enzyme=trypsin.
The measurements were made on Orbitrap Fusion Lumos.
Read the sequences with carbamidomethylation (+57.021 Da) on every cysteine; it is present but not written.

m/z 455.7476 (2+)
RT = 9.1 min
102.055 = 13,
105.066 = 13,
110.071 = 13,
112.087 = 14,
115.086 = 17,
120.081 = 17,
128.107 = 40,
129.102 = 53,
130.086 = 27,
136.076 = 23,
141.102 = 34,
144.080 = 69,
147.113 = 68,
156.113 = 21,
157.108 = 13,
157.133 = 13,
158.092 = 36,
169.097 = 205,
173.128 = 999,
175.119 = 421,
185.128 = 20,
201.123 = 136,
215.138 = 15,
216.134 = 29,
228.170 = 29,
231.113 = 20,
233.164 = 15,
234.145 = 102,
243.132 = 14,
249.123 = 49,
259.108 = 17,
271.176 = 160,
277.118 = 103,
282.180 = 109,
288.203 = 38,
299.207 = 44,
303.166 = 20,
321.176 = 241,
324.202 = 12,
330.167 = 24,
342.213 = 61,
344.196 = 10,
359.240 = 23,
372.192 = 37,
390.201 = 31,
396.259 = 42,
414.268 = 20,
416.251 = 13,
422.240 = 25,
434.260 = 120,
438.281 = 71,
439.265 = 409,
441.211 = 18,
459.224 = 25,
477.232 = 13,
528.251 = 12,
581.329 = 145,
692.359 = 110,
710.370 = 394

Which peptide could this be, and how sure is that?
SIEFLSSK
Confidence: 99%
Lower-ranked matches: none found

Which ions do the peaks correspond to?
102.055  imm E
120.081  imm F
129.102  y1-H2O+
130.086  y1-NH3+
147.113  y1+
173.128  a2+
201.123  b2+
215.138  int IE-CO
216.134  y2-H2O+
234.145  y2+
243.132  int IE
249.123  int EF-CO
259.108  int EF-H2O
277.118  int EF
303.166  y3-H2O+
321.176  y3+
330.167  b3+
372.192  int IEF-H2O
390.201  int IEF
416.251  y4-H2O+
434.260  y4+
459.224  b4-H2O+
477.232  b4+
581.329  y5+
692.359  y6-H2O+
710.370  y6+

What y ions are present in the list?
y1, y2, y3, y4, y5 and y6.

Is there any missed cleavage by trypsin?
Zero.

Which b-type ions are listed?
b2, b3 and b4.

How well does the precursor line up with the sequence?
A theoretical m/z of 455.7477 puts the error at -0.1 ppm.